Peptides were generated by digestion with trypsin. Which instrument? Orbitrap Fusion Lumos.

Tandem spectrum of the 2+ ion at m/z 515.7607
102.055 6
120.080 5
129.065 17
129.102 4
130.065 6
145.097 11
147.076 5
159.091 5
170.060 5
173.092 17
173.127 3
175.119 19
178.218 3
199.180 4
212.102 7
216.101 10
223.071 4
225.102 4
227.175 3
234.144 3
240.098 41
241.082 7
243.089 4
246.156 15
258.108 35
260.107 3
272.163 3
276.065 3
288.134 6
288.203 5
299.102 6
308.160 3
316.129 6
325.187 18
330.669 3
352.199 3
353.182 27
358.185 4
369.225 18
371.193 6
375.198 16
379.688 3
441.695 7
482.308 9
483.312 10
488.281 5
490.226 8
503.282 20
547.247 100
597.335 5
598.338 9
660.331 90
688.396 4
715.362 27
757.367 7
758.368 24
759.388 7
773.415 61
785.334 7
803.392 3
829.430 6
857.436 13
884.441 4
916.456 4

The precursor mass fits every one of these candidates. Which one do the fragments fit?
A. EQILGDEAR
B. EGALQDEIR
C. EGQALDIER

Option A, EQILGDEAR. Match counts for b and y ions: 10 for A, 7 for B and 1 for C.

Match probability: 0.99
Annotation: 102.055 (a1) | 175.119 (y1) | 199.180 (IL-CO internal) | 227.175 (IL internal) | 240.098 (b2-H2O) | 241.082 (b2-NH3) | 246.156 (y2) | 258.108 (b2) | 330.669 (y6++) | 353.182 (b3-H2O) | 371.193 (b3) | 375.198 (y3) | 490.226 (y4) | 547.247 (y5) | 660.331 (y6) | 773.415 (y7) | 884.441 (y8-NH3)
Likely co-fragmented peptide: TAVC(+57.02)DIPPR [z=2] - 173.092 (b2) | 272.163 (b3) | 369.225 (y3) | 482.308 (y4) | 597.335 (y5) | 757.367 (y6)